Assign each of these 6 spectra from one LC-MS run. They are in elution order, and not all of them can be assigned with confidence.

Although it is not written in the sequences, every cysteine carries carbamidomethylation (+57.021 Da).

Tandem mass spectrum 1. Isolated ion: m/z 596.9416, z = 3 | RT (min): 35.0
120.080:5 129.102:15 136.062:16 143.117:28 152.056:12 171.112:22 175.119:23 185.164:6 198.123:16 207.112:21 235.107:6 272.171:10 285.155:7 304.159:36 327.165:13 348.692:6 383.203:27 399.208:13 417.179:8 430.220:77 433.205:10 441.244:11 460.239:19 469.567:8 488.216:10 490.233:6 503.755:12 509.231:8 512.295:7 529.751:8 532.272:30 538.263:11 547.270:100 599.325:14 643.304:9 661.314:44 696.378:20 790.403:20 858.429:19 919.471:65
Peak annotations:
mz,ion
175.119,y_1 +R
399.208,y_3 +SH
512.295,y_4 +L
599.325,y_5 +S
696.378,y_6 +P
348.692,y_6++
509.231,y_9++ +PGS[Phospho]
171.112,b_2 +AV
285.155,b_3 +N
383.203,y_7-H3PO4++
919.471,y_9-H3PO4
460.239,y_9-H3PO4++
143.117,a_2
417.179,int(PTM[Oxidation]A)
488.216,int(PTM[Oxidation]AA)
Peptide matches:
* AVNPTM[Oxidation]AAPGS[Phospho]PSLSHR [very high]
Explained intensity: 35%
Backbone bonds with an ion: 8 of 16
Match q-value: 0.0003

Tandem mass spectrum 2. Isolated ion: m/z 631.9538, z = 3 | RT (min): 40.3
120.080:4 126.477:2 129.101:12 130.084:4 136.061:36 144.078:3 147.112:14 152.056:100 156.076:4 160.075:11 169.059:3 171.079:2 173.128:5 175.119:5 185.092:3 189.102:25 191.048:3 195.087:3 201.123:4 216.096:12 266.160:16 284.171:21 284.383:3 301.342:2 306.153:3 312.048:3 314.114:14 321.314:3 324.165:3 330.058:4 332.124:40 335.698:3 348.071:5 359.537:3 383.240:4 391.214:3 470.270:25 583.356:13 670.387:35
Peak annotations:
mz,ion
147.112,y_1 +K
284.171,y_2 +H
383.240,y_3 +V
470.270,y_4 +S
583.356,y_5 +I
670.387,y_6 +S
335.698,y_6++
129.101,y_1-H2O
130.084,y_1-NH3
266.160,y_2-H2O
391.214,y_7-NH3++
332.124,b_3-H3PO4
216.096,int(GGT)
324.165,int(SVH)
120.080,F immonium
Peptide matches:
* S[Phospho]FDLGHSGGTGQSISVHK [moderate]
* SFDLGHS[Phospho]GGTGQSISVHK [very low]
* SFDLGHSGGT[Phospho]GQSISVHK [very low]

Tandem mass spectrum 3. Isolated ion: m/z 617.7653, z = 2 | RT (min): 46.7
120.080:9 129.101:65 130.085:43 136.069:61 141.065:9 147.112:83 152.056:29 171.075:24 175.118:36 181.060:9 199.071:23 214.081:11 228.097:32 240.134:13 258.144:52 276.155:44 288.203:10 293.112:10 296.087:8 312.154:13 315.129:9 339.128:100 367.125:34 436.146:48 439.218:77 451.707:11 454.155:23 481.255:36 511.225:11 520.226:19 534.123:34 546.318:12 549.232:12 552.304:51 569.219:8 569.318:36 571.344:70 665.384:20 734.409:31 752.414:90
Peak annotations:
mz,ion
147.112,y_1 +K
276.155,y_2 +E
439.218,y_3 +Y
552.304,y_4 +L
665.384,y_5 +L
752.414,y_6 +S
129.101,y_1-H2O
130.085,y_1-NH3
258.144,y_2-H2O
734.409,y_6-H2O
Peptide matches:
* EDS[Phospho]ASLLYEK [very high]
Explained intensity: 42%
Backbone bonds with an ion: 6 of 9
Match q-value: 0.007

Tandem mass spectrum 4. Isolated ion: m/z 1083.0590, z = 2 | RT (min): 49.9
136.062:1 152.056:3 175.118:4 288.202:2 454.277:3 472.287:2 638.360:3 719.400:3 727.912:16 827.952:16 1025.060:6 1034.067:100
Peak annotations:
mz,ion
175.118,y_1 +R
288.202,y_2 +I
472.287,y_4 +PS
454.277,y_4-H2O
638.360,y_6-H3PO4
727.912,y_14-H3PO4++
827.952,y_16-H3PO4++
1034.067,precursor-H3PO4++
Peptide matches:
* AILDAEPGPRPALQPS[Phospho]PSIR [high]
Explained intensity: 92%
Backbone bonds with an ion: 3 of 19
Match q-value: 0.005

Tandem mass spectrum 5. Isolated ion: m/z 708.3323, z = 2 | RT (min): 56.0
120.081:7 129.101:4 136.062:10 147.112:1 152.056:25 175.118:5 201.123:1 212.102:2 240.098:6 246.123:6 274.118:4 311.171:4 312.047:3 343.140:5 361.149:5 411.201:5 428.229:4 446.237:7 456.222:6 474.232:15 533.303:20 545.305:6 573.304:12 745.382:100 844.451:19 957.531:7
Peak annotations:
mz,ion
175.118,y_1 +R
533.303,y_5
745.382,y_7 +PD
844.451,y_8 +V
957.531,y_9 +L
274.118,b_3-H2O
361.149,b_4-H3PO4
474.232,b_5-H3PO4
573.304,b_6-H3PO4
201.123,int(TV)
120.081,F immonium
Peptide matches:
* GSFS[Phospho]LVPDSTVAR [low]
* GS[Phospho]FSLVPDSTVAR [very low]

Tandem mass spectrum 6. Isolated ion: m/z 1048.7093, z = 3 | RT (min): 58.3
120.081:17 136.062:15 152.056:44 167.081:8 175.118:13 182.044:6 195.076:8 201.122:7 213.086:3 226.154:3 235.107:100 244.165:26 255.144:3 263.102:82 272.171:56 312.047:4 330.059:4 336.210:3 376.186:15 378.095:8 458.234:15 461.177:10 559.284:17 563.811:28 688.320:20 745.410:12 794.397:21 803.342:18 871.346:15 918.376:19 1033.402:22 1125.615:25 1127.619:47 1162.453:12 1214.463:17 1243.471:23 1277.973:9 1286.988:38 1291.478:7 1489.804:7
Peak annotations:
mz,ion
175.118,y_1 +R
272.171,y_2 +P
458.234,y_4 +GE
559.284,y_5 +T
688.320,y_6 +E
803.342,y_7 +D
918.376,y_8 +D
1033.402,y_9 +D
1162.453,y_10 +E
1291.478,y_11 +E
263.102,b_2 +DF
376.186,b_3 +L
255.144,y_2-NH3
235.107,a_2
201.122,int(VT)
213.086,int(PD)
120.081,F immonium
Peptide matches:
* DFLS[Phospho]GPDYDHVTGSDS[Phospho]EEDDDETGEPR [very low]
* DFLS[Phospho]GPDYDHVTGS[Phospho]DSEEDDDETGEPR [very low]
* DFLS[Phospho]GPDYDHVT[Phospho]GSDSEEDDDETGEPR [very low]
* DFLSGPDYDHVTGS[Phospho]DS[Phospho]EEDDDETGEPR [very low]

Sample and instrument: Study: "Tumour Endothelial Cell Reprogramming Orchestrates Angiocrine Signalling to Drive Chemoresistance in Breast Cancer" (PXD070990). The biological source of the sample is Mus musculus. Experimental condition: strain: MMTV-PyMT tumour-derived cancer cells; material: cultured tumour epithelial cells; time: 2 days; extract: phosphopeptides (TiO2 enrichment). Proteolysis: trypsin. The instrument used was Q Exactive.